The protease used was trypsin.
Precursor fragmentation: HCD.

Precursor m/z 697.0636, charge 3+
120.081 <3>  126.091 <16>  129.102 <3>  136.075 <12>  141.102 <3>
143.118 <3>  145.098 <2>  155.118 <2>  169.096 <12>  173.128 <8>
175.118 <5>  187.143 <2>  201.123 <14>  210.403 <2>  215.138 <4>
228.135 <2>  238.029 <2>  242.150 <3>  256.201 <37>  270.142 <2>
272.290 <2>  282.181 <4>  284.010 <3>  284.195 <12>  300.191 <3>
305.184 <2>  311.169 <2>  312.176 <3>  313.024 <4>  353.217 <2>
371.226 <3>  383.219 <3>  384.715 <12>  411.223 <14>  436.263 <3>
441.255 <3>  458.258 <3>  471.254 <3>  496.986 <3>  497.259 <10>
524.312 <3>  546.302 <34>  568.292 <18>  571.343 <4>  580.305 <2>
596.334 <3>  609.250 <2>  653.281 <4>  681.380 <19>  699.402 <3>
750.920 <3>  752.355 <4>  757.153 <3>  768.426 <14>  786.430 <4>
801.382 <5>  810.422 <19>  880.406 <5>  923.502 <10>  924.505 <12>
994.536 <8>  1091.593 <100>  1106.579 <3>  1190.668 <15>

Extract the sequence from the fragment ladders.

For precursor m/z 697.0636 and charge 3+: neutral mass 2088.169 Da.

The y ladder begins at 19.018 (water plus a proton) and is read from the C-terminus:
y1 175.118: +156.100 = R
y2 312.176: +137.058 = H
y3 383.219: +71.043 = A
y4 497.259: +114.040 = N
y5 568.292: +71.033 = A
y6 681.380: +113.088 = L/I
y7 810.422: +129.042 = E
y8 923.502: +113.080 = L/I
y9 994.536: +71.034 = A
y10 1091.593: +97.057 = P
y11 1190.668: +99.075 = V
Delta (MH+ - last y): 898.51 = residues left unassigned

b ladder (N-terminus first), start = proton (1.007):
b 284.195: +283.188 = residues left unassigned
b 371.226: +87.031 = S
b 458.258: +87.032 = S
b 571.343: +113.085 = L/I
b 699.402: +128.059 = Q
b 786.430: +87.028 = S

The complement of y 1190.668 lies 113.09 from b 786.430: L/I

These steps get as far as [283.188]SSLQSLVPALELANAHR, leaving the gaps open. Each L may be isoleucine.

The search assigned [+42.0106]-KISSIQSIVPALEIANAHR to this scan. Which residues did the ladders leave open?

283.188 = [+42.0106]-KI (calculated 283.190)
Total: 2088.169 Da calculated, 2088.169 Da from the precursor.

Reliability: 98%
Annotated peaks:
y10	1091.593
a2	256.201
y10 2+	546.302
y6	681.380
y7	810.422
y5	568.292
y11	1190.668
internal-IS	201.123
b7-H2O	768.426
internal-PALE	411.223
b2	284.195
internal-PA	169.096
b7-H2O 2+	384.715
y4	497.259
y8	923.502
internal-IS-CO	173.128
y9	994.536
y1	175.118
b7	786.430
internal-PAL	282.181
b5	571.343
y2	312.176
a1	143.118
internal-IQ	242.150
b3	371.226
y3	383.219
b6	699.402
b8-H2O 2+	441.255
b4	458.258
internal-PA-CO	141.102
y14-H2O 2+	750.920
internal-SIV	300.191
b3-H2O	353.217